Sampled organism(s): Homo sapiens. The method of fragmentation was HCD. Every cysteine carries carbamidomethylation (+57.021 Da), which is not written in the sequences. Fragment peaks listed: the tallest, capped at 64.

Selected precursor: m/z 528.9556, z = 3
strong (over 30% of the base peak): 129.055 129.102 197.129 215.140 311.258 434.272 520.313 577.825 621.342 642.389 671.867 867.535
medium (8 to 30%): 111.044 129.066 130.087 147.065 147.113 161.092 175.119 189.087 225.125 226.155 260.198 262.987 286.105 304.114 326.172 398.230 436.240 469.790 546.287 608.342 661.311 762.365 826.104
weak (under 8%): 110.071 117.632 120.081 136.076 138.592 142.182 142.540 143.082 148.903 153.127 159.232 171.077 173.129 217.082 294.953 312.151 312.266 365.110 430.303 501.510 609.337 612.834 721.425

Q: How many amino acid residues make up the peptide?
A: The peptide has 15 residues.

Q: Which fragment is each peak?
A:
  147.11 y1
  260.20 y2
  430.30 y4
  642.39 y6
  867.54 y8
  434.27 y8++
  469.79 y9++
  520.31 y10++
  577.83 y11++
  621.34 y12++
  671.87 y13++
  129.10 y1-H2O
  130.09 y1-NH3
  612.83 y12-NH3++
  225.13 b2-H2O
  326.17 b3-H2O
  215.14 a2
  161.09 TS-CO internal
  171.08 TS-H2O internal
  189.09 TS internal
  217.08 DT internal
  226.16 PK internal
  286.11 TSD-H2O internal
  304.11 TSD internal
  608.34 PKPDAV internal

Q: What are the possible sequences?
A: EITSDTAPKPDAVLK [0.99]

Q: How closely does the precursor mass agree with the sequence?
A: theoretical_mz=528.9542; error=+2.7 ppm.

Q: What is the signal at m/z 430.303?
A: The signal at m/z 430.303 is annotated y4: the last 4 residues (AVLK), charge 1+.